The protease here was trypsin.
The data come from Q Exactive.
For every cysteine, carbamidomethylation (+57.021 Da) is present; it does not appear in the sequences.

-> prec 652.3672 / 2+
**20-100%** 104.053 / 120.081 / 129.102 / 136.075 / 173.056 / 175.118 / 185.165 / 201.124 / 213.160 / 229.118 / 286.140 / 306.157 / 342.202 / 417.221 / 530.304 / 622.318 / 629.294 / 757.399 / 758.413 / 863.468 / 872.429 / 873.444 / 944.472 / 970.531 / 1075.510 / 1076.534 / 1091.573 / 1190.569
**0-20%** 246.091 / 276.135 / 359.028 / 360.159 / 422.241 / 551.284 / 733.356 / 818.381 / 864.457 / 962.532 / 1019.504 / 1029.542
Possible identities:
1) IVEVIQAEFQK [very high, 99%]
Modifications: none
Monoisotopic mass: 1302.7184 Da
Matched intensity: 32%
Bonds covered: 6 of 10
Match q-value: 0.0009
Stretches of unproven order: I1-V2, I5-Q6, F9-K11
Identified fragments:
  422.24 y3
  551.28 y4
  622.32 y5
  863.47 y7
  962.53 y8
  1091.57 y9
  213.16 b2
  342.20 b3
  129.10 y1-H2O
  733.36 y6-NH3
  185.17 a2
  120.08 Imm-F
Probable co-eluting peptide: IDMADEVINAGR (2+, m/z 652.32): y1 175.12, b2 229.12, b3 360.16, y4 417.22, y5 530.30, y7 758.41, y8 873.44